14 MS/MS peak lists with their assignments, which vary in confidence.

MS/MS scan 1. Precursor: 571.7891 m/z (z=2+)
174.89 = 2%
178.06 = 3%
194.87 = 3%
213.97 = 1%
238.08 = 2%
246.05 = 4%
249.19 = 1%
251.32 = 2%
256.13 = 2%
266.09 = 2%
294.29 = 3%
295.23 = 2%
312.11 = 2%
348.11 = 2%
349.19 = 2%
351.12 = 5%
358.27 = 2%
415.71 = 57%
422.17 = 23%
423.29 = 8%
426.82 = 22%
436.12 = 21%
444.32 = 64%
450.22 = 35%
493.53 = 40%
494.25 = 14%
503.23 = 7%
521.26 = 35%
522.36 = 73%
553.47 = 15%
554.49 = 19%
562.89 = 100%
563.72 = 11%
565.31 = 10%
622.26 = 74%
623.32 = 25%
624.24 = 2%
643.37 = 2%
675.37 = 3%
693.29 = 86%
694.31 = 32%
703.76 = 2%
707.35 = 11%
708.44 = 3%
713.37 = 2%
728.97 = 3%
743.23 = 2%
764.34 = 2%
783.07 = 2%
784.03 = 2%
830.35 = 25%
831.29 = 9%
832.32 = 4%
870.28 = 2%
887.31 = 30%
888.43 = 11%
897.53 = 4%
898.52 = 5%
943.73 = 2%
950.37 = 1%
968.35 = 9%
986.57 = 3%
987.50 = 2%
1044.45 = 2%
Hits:
#1 VGVGHAGEW(kyn)AR, probability 90%
Species: Homo sapiens
Interpreted peaks: 562.89 (parent-H2O 2+), 693.29 (y6), 622.26 (y5), 522.36 (y10 2+), 444.32 (y8 2+), 415.71 (y7 2+), 493.53 (y9 2+), 521.26 (b6), 450.22 (b5), 694.31 (y6 isotope), 887.31 (y8), 830.35 (y7), 623.32 (y5 isotope), 422.17 (a5), 436.12 (y3), 707.35 (b8), 888.43 (y8 isotope), 565.31 (y4), 968.35 (b10), 831.29 (y7 isotope), 503.23 (b6-H2O), 246.05 (y2), 897.53 (b9), 986.57 (y9), 675.37 (y6-H2O), 708.44 (b8 isotope), 987.50 (y9 isotope), 870.28 (y8-NH3), 256.13 (b3), 238.08 (b3-H2O), 950.37 (b10-H2O)

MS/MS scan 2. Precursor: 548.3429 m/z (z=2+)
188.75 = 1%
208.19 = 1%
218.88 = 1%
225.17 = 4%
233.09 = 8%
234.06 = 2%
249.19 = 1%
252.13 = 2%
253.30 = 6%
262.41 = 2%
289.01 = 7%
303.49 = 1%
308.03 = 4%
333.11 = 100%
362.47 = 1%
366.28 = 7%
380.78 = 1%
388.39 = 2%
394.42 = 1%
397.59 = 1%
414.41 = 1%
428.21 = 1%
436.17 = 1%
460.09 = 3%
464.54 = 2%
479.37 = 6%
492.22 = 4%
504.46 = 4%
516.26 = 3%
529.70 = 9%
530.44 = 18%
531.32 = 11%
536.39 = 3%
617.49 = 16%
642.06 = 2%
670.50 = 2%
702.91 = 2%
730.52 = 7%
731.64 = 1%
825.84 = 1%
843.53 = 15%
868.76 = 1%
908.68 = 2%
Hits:
#1 (+26)-ILILGLDGAGK, probability 35%
Interpreted peaks: 617.49 (y7), 843.53 (y9), 366.28 (b3), 730.52 (y8), 253.30 (b2), 479.37 (b4), 225.17 (a2), 536.39 (b5), 731.64 (y8 isotope)

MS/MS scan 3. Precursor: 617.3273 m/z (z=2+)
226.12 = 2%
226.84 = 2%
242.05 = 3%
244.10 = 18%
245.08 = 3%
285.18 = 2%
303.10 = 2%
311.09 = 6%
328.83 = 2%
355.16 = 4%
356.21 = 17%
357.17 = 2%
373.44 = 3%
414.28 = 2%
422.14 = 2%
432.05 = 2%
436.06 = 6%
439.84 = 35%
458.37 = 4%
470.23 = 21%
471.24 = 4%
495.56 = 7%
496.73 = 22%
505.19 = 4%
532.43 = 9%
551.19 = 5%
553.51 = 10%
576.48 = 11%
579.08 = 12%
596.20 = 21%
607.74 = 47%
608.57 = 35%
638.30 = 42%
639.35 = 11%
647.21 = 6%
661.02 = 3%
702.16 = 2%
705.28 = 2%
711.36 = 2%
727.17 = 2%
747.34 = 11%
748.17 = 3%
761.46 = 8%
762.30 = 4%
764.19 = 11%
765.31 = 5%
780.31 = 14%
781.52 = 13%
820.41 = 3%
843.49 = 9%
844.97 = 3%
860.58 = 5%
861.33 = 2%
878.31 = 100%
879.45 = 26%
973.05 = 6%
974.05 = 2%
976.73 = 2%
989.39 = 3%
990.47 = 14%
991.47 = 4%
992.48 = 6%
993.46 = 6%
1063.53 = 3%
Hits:
#1 GLANPE(me)PAPEPK, probability 90%
Species: Homo sapiens
Interpreted peaks: 878.31 (y8), 638.30 (y6), 439.84 (y8 2+), 879.45 (y8 isotope), 496.73 (y9 2+), 470.23 (y4), 596.20 (b6), 244.10 (y2), 356.21 (b4), 990.47 (b10), 747.34 (b8-NH3), 639.35 (y6 isotope), 843.49 (b9-H2O), 532.43 (y10 2+), 992.48 (y9), 991.47 (b10 isotope), 471.24 (y4 isotope), 355.16 (y3-H2O), 748.17 (b8-NH3 isotope), 242.05 (b3), 1063.53 (y10), 226.12 (y2-H2O), 357.17 (b4 isotope)

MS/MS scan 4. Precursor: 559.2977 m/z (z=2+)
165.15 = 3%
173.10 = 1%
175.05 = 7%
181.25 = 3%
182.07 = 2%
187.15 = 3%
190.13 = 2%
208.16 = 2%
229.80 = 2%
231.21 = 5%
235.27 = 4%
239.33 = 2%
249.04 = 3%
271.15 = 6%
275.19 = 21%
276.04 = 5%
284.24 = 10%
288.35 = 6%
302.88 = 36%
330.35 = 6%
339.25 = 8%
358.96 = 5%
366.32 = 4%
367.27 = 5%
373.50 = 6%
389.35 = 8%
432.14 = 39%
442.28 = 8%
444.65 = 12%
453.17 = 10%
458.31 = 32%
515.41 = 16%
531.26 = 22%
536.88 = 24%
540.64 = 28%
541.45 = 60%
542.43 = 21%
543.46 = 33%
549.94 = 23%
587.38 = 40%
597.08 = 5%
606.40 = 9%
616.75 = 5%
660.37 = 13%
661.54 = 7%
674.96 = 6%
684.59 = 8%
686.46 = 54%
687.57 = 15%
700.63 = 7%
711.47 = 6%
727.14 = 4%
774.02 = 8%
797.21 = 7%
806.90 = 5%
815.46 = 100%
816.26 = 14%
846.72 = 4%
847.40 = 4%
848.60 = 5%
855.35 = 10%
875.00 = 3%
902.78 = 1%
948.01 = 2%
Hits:
#1 (+26)-YLEVEPVSR, probability 85%
Species: Homo sapiens
Interpreted peaks: 815.46 (y7), 686.46 (y6), 587.38 (y5), 432.14 (b3), 458.31 (y4), 531.26 (b4), 275.19 (a2), 687.57 (y6 isotope), 660.37 (b5), 175.05 (y1), 661.54 (b5 isotope), 190.13 (b1)

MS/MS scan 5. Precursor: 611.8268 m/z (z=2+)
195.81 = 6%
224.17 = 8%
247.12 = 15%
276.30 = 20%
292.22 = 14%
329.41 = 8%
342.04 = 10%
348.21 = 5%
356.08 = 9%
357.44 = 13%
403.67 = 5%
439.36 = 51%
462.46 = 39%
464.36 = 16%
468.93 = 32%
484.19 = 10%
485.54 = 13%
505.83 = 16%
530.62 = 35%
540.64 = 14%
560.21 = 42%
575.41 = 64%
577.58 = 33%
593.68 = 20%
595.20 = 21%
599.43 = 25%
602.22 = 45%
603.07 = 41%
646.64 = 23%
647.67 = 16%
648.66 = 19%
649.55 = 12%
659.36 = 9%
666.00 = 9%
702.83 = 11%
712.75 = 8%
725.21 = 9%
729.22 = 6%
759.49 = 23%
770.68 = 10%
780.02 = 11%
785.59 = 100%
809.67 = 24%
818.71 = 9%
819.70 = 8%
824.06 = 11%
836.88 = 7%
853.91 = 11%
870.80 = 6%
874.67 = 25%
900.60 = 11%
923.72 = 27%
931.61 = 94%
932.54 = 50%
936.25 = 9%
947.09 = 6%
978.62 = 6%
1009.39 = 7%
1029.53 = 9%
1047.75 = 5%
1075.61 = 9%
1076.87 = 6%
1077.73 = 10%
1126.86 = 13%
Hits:
#1 YKGDLAPLW(diox)K, probability 90%
Species: Homo sapiens
Interpreted peaks: 931.61 (y8), 575.41 (y4), 932.54 (y8 isotope), 530.62 (y9 2+), 577.58 (b5), 874.67 (y7), 646.64 (y5), 759.49 (y6), 648.66 (b6), 464.36 (b4), 292.22 (b2), 1076.87 (b9), 348.21 (y2-NH3)

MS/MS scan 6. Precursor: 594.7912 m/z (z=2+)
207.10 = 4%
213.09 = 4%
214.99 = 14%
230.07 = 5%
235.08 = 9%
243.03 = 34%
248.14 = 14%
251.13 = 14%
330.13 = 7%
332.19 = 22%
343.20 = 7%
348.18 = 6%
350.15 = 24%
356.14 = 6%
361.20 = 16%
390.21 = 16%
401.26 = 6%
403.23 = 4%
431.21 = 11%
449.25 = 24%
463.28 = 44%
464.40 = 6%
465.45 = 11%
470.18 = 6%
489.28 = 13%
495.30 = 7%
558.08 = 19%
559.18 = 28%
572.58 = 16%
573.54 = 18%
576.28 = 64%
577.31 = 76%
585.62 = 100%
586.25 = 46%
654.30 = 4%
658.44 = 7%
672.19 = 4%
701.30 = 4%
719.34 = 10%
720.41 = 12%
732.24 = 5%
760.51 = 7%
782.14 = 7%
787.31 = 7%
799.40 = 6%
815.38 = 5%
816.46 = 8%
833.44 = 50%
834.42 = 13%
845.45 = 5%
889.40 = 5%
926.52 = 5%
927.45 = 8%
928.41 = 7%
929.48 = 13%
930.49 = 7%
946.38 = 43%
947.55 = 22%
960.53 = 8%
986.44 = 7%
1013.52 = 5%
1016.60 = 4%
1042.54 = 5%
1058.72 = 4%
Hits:
#1 (+26)-SEINTEVNEK, probability 45%
Interpreted peaks: 585.62 (parent-H2O 2+), 833.44 (y7), 946.38 (y8), 243.03 (b2), 947.55 (y8 isotope), 390.21 (y3), 214.99 (a2), 834.42 (y7 isotope), 929.48 (y8-NH3), 489.28 (y4), 719.34 (y6), 816.46 (y7-NH3), 930.49 (y8-NH3 isotope), 356.14 (b3), 470.18 (b4), 799.40 (b7), 1042.54 (b9), 815.38 (y7-H2O), 701.30 (y6-H2O)

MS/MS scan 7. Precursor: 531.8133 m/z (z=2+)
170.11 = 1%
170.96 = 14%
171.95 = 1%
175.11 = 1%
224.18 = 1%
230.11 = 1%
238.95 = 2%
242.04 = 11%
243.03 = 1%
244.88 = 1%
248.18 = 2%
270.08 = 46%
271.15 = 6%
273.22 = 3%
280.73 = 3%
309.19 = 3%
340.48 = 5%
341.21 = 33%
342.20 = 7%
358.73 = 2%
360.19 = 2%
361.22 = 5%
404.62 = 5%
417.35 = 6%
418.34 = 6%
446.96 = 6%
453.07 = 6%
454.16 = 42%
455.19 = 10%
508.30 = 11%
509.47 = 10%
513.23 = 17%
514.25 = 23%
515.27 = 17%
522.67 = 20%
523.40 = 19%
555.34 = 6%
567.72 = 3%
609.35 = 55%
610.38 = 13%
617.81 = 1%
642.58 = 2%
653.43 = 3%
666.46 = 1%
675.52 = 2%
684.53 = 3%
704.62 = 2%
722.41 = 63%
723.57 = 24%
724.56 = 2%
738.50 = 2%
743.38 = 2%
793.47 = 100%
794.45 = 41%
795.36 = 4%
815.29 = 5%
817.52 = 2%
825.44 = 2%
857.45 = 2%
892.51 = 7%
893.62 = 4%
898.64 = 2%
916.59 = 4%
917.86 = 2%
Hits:
#1 (+26)-SGVAITFLTK, probability 85%
Species: Homo sapiens
Interpreted peaks: 793.47 (y7), 722.41 (y6), 609.35 (y5), 270.08 (b3), 454.16 (b5), 794.45 (y7 isotope), 341.21 (b4), 723.57 (y6 isotope), 522.67 (parent-H2O 2+), 170.96 (b2), 610.38 (y5 isotope), 508.30 (y4), 242.04 (a3), 455.19 (b5 isotope), 892.51 (y8), 555.34 (b6), 361.22 (y3), 916.59 (b9), 893.62 (y8 isotope), 248.18 (y2)

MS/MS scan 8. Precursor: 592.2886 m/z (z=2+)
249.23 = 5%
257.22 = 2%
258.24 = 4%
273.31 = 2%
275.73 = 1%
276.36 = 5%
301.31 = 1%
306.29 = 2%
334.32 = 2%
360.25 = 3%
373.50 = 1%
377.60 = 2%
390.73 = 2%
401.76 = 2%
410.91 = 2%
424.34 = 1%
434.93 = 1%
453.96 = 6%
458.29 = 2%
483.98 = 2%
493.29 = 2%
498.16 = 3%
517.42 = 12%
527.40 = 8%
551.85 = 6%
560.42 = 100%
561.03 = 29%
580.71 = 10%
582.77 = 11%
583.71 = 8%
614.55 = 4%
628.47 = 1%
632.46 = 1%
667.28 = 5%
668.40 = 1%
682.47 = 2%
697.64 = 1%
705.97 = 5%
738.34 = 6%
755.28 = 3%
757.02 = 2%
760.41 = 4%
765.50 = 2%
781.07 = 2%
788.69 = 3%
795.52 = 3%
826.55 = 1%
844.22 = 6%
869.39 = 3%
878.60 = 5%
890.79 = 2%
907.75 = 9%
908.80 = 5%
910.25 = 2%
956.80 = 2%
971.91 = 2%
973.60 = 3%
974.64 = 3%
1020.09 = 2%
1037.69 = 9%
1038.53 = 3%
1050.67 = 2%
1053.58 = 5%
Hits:
#1 M(diox)IM(ox)QDKLEK, probability 90%
Interpreted peaks: 517.42 (y4), 907.75 (y7), 1037.69 (b8), 249.23 (a2), 276.36 (y2), 908.80 (y7 isotope), 667.28 (b5), 258.24 (y2-H2O), 614.55 (y5-H2O), 760.41 (y6), 1038.53 (b8 isotope), 795.52 (b6), 668.40 (b5 isotope)

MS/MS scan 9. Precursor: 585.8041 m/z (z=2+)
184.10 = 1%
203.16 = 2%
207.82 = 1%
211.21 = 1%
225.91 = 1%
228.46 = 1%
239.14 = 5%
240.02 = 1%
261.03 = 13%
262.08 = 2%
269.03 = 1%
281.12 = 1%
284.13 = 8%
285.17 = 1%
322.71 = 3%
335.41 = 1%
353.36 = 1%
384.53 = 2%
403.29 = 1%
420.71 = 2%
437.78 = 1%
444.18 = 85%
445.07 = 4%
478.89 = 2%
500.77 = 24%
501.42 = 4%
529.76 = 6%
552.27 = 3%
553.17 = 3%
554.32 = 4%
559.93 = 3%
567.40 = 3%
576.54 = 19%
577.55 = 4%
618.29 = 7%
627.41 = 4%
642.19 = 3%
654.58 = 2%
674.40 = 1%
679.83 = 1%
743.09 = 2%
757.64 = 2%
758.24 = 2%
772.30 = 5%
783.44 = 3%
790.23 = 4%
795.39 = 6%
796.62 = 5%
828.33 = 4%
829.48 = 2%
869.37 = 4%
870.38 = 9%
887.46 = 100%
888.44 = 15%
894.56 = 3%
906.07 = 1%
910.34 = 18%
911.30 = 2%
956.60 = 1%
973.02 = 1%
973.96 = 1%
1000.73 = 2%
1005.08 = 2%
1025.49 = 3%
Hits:
#1 LGLPGDE(me)VDNK, probability 85%
Species: Homo sapiens
Interpreted peaks: 887.46 (y8), 444.18 (y8 2+), 500.77 (y9 2+), 576.54 (parent-H2O 2+), 910.34 (b9), 888.44 (y8 isotope), 261.03 (y2), 870.38 (y8-NH3), 284.13 (b3), 618.29 (y5), 795.39 (b8), 772.30 (y7-H2O), 869.37 (y8-H2O), 790.23 (y7), 911.30 (b9 isotope)

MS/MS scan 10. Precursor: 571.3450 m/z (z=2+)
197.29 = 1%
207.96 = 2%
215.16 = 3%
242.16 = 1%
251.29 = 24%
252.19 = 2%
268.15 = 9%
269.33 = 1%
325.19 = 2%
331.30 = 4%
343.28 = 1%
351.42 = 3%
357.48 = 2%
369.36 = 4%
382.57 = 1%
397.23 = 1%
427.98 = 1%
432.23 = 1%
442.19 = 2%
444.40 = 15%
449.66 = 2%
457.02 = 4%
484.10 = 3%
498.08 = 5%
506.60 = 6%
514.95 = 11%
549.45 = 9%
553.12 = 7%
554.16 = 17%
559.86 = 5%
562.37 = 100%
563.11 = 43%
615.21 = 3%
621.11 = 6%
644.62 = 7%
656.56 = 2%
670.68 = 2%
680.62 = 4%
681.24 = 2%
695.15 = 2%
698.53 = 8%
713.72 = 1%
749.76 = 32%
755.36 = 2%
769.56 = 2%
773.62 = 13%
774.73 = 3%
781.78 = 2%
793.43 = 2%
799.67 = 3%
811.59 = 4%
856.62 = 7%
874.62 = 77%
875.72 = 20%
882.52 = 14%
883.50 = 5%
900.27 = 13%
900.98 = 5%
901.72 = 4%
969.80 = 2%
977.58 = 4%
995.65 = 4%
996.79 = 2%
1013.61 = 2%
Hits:
#1 (+26)-LKTEAEIALK, probability 40%
Interpreted peaks: 562.37 (parent-H2O 2+), 874.62 (y8), 251.29 (b2-NH3), 875.72 (y8 isotope), 444.40 (y4), 882.52 (b8), 773.62 (y7), 268.15 (b2), 698.53 (b6), 856.62 (y8-H2O), 644.62 (y6), 883.50 (b8 isotope), 331.30 (y3), 811.59 (b7), 680.62 (b6-H2O), 369.36 (b3), 995.65 (b9), 977.58 (b9-H2O), 774.73 (y7 isotope), 351.42 (b3-H2O), 793.43 (b7-H2O), 996.79 (b9 isotope)

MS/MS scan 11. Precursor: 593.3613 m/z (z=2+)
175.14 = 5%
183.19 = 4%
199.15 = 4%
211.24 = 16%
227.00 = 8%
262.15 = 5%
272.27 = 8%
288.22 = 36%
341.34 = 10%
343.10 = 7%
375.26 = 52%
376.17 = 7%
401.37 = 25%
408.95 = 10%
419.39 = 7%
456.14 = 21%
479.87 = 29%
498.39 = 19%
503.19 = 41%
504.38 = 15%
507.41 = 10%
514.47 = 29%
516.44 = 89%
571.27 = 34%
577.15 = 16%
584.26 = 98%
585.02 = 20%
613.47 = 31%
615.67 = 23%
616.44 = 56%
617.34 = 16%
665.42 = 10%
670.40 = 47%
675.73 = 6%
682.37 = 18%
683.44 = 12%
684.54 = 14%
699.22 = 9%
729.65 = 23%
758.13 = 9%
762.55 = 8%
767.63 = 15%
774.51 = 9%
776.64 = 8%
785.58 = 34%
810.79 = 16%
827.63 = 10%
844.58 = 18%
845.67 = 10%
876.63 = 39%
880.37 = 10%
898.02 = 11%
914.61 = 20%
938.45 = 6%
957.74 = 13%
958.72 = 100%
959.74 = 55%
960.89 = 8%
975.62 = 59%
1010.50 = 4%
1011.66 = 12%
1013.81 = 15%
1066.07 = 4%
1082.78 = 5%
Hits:
#1 TAVETAVLLLR, probability 85%
Interpreted peaks: 584.26 (parent-H2O 2+), 288.22 (y2), 785.58 (y7), 613.47 (y5), 514.47 (y4), 401.37 (y3), 914.61 (y8), 1013.81 (y9), 767.63 (y7-H2O or b8-H2O), 684.54 (y6), 1011.66 (b10), 507.41 (y9 2+), 272.27 (b3), 175.14 (y1)

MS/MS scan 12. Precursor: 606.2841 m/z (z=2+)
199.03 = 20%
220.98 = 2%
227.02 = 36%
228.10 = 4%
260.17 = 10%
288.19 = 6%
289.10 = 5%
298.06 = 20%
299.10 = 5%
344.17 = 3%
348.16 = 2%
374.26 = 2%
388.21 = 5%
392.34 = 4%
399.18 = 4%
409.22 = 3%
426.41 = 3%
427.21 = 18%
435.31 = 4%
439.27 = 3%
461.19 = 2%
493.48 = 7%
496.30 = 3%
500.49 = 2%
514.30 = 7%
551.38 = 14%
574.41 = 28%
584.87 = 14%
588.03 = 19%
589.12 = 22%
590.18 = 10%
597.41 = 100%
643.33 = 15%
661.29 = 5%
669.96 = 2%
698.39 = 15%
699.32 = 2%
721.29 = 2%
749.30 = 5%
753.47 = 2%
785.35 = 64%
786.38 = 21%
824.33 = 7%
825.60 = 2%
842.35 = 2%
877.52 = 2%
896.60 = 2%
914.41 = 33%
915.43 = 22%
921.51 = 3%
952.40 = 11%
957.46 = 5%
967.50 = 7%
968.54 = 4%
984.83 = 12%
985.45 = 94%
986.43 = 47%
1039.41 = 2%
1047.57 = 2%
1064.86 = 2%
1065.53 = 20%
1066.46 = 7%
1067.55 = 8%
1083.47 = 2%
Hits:
#1 (+26)-AEAESM(ox)YQIK, probability 80%
Interpreted peaks: 597.41 (parent-H2O 2+), 985.45 (y8), 785.35 (y6), 986.43 (y8 isotope), 227.02 (b2), 914.41 (y7), 915.43 (y7 isotope), 786.38 (y6 isotope), 298.06 (b3), 1065.53 (b9), 199.03 (a2), 427.21 (b4), 643.33 (b6-H2O), 698.39 (y5), 551.38 (y4), 952.40 (b8), 260.17 (y2), 1066.46 (b9 isotope), 824.33 (b7), 967.50 (y8-H2O), 514.30 (b5), 388.21 (y3), 661.29 (b6), 968.54 (y8-H2O isotope), 399.18 (a4), 496.30 (b5-H2O), 409.22 (b4-H2O), 1047.57 (b9-H2O), 699.32 (y5 isotope)

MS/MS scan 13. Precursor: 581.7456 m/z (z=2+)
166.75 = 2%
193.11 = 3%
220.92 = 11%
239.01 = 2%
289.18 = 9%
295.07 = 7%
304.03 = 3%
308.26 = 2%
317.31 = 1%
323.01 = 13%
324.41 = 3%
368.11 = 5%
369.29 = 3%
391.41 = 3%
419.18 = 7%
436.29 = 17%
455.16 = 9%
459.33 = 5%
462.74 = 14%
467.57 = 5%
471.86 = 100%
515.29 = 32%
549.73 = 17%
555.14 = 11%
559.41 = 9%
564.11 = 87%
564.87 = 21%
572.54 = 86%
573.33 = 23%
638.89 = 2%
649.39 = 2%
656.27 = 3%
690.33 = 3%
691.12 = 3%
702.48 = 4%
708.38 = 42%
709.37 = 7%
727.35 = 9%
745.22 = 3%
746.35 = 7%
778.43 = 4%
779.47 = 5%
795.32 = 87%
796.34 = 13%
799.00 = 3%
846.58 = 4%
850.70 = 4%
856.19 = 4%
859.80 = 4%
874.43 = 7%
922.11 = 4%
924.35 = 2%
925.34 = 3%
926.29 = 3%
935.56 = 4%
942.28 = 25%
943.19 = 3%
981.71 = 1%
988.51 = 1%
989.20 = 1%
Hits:
#1 GYFSE(me)EM(ox)NR, probability 85%
#2 GYFSEE(me)M(ox)NR, probability 5%
The fragments leave the site open.
Species: Homo sapiens
Interpreted peaks, taking the likeliest candidate: 471.86 (y7 2+), 795.32 (y6), 572.54 (parent-H2O 2+), 708.38 (y5), 942.28 (y7), 436.29 (y3), 462.74 (y7-H2O 2+), 796.34 (y6 isotope), 220.92 (b2), 727.35 (b6), 455.16 (b4), 289.18 (y2), 419.18 (y3-NH3), 874.43 (b7), 368.11 (b3), 856.19 (b7-H2O), 778.43 (y6-NH3), 193.11 (a2), 943.19 (y7 isotope), 690.33 (y5-H2O), 925.34 (y7-NH3), 924.35 (y7-H2O), 988.51 (b8)

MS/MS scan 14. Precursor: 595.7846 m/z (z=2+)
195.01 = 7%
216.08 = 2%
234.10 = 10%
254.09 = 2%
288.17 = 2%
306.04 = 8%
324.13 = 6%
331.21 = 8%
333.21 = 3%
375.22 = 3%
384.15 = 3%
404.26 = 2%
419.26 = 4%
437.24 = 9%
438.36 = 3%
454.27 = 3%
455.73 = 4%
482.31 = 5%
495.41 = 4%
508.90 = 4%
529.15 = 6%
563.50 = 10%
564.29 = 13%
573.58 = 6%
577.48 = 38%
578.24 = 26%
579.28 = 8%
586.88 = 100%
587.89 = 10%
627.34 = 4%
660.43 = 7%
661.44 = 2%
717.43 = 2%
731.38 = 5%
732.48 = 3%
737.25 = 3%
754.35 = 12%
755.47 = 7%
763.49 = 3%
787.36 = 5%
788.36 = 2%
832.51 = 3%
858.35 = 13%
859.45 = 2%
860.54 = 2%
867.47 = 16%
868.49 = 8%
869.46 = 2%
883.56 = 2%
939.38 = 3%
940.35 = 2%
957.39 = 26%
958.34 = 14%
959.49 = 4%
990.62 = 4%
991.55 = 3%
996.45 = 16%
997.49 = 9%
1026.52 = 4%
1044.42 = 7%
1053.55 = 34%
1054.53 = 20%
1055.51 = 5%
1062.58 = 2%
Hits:
#1 HGELW(kyn)C(cam)AVSK, probability 90%
Species: Homo sapiens
Interpreted peaks: 586.88 (parent-H2O 2+), 1053.55 (y9), 957.39 (b8), 1054.53 (y9 isotope), 867.47 (y7), 996.45 (y8), 958.34 (b8 isotope), 858.35 (b7), 564.29 (y5), 754.35 (y6), 234.10 (y2), 437.24 (b4), 997.49 (y8 isotope), 306.04 (b3-H2O), 868.49 (y7 isotope), 1044.42 (b9), 755.47 (y6 isotope), 195.01 (b2), 324.13 (b3), 787.36 (b6), 627.34 (b5), 419.26 (b4-H2O), 1026.52 (b9-H2O), 737.25 (y6-NH3), 333.21 (y3), 438.36 (b4 isotope), 939.38 (b8-H2O), 859.45 (b7 isotope), 404.26 (y4), 788.36 (b6 isotope), 216.08 (y2-H2O)

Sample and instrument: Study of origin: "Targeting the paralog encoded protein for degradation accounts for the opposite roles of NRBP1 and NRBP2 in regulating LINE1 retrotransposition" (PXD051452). Sample origin: Homo sapiens. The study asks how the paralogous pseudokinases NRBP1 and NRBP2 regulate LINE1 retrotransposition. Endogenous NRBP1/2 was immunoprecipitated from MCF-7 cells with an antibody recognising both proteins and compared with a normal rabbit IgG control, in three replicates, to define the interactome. The proteins had been digested by trypsin. MS2 resolution: low (0.5 m/z tolerance).